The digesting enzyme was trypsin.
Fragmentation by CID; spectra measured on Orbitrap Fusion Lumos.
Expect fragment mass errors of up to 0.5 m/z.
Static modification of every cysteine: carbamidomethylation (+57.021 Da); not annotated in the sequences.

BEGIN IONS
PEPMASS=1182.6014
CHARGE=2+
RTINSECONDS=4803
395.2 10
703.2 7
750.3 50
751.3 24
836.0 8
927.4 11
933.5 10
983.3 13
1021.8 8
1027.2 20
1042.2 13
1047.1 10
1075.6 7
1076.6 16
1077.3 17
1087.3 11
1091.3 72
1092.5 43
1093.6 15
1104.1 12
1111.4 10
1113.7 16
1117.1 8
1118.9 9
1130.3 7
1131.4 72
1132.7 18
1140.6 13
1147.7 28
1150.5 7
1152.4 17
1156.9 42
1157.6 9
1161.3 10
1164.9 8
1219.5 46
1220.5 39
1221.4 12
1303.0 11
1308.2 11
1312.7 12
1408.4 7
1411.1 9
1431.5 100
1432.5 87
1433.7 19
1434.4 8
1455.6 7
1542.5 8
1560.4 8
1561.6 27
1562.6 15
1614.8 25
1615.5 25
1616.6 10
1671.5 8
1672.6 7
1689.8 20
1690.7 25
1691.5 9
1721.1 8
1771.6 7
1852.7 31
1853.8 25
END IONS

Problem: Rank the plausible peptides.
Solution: VLVSLYEEPDKPEDALEYVR
Match probability: 99%

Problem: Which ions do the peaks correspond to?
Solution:
750.3	y6
1091.3	y9
1219.5	y10
1431.5	y12
1560.4	y13
1689.8	y14
1852.7	y15
983.3	y16²⁺
1027.2	y17²⁺
1076.6	y18²⁺
933.5	b8
1614.8	b14
1542.5	y13-H2O
1671.5	y14-H2O
751.3	y6 13C
1092.5	y9 13C
1220.5	y10 13C
1432.5	y12 13C
1690.7	y14 13C
1853.8	y15 13C